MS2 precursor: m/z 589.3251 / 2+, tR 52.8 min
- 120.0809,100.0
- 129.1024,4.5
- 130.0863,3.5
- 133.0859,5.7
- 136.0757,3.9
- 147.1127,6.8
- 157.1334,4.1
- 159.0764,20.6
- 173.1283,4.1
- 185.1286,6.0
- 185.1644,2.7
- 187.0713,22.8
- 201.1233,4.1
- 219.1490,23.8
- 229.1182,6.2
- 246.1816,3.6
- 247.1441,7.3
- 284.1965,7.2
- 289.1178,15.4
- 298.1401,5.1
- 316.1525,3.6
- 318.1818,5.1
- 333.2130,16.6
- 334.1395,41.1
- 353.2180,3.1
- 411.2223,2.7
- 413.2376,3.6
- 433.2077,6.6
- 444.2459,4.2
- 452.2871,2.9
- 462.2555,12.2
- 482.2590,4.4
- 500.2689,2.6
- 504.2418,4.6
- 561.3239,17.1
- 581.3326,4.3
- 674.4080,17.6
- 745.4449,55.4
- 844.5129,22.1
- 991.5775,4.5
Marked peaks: imm F at 120.0809, y6 at 745.4449, internal FDA at 334.1395, internal DA at 187.0713, internal DA-CO at 159.0764, y5 at 674.4080, y4 at 561.3239, b4 at 433.2077, internal AI at 185.1286, b3 at 318.1818, b5 at 504.2418, internal AI-CO at 157.1334
Candidates:
1) IGFDAIMRVR [75%]
Measured neutral mass: 1176.636 Da

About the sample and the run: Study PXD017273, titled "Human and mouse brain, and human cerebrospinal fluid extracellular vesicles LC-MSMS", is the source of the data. Species listed for the study: Homo sapiens and Mus musculus. Sample conditions: material: cerebrospinal fluid extracellular vesicles; extract: phosphatidylserine affinity capture (MagCapture), in-gel digestion. Proteolytic enzyme: trypsin. Spectra were recorded on Q Exactive HF using HCD fragmentation.